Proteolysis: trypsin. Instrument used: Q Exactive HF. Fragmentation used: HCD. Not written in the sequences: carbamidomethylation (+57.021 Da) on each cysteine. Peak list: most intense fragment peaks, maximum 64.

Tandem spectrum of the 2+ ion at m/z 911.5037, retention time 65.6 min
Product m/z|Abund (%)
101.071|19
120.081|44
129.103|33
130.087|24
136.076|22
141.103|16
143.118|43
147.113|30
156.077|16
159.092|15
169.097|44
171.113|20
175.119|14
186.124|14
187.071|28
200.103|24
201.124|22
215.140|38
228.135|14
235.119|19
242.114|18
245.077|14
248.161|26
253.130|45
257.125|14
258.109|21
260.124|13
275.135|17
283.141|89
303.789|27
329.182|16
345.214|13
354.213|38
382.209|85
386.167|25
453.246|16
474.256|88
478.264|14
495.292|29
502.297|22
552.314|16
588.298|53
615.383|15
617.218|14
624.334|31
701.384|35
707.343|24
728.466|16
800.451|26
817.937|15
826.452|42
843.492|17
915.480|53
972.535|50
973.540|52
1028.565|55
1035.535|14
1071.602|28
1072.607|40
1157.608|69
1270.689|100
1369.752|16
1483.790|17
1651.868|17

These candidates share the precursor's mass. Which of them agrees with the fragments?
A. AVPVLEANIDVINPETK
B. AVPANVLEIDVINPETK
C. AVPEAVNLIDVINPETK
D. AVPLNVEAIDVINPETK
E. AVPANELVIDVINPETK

B fits best. The matched b and y ions number 11 for A, 16 for B, 11 for C, 12 for D and 14 for E.

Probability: 0.99
Explained peaks: 1270.689 y11, 283.141 int PAN, 474.256 y4, 382.209 int VPAN, 1157.608 y10, 1028.565 y9, 915.480 y8, 588.298 y5, 143.118 a2, 826.452 y15++, 701.384 y6, 129.103 y1-H2O, 624.334 int PANVLE, 147.113 y1, 495.292 int PANVL, 248.161 y2, 800.451 y7, 130.087 y1-NH3, 171.113 b2, 1483.790 y13, 1369.752 y12, 552.314 b6, 453.246 b5, 817.937 y15-NH3++